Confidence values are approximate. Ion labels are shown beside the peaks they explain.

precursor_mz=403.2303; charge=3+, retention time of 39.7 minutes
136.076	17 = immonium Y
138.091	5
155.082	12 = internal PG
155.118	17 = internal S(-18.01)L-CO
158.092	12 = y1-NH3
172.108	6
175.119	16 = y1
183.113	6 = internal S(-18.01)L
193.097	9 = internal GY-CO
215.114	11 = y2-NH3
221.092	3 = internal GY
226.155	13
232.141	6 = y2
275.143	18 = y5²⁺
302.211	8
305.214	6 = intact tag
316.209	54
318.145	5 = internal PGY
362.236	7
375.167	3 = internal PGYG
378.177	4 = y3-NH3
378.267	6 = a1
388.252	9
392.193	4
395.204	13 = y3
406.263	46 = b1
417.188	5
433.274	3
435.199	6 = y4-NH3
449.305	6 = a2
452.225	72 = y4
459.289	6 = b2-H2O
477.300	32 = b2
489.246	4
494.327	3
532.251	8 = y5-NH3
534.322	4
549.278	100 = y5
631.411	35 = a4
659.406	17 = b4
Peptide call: (+304.21)-TAS(-18.01)LPGYGR - 0.90
Modified residues: a TMTpro tag on the N-terminus and dehydration on S3
Calculated monoisotopic mass: 1206.6682 Da
Share of listed intensity explained: 80%
Bonds covered: 7 of 8
Protein match: Actin-binding LIM protein 1 (ABLIM1, O14639)
Location: 653-661
Precursor neutral mass: 1206.669 Da

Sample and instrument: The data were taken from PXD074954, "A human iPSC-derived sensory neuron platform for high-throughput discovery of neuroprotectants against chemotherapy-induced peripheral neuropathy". Taxonomy: Homo sapiens. Experimental condition: run type: fraction series; extract: Fe-NTA phosphopeptide enrichment; fraction: 4. Digestion protease: trypsin. MS instrument: Orbitrap Ascend | fragmentation: HCD.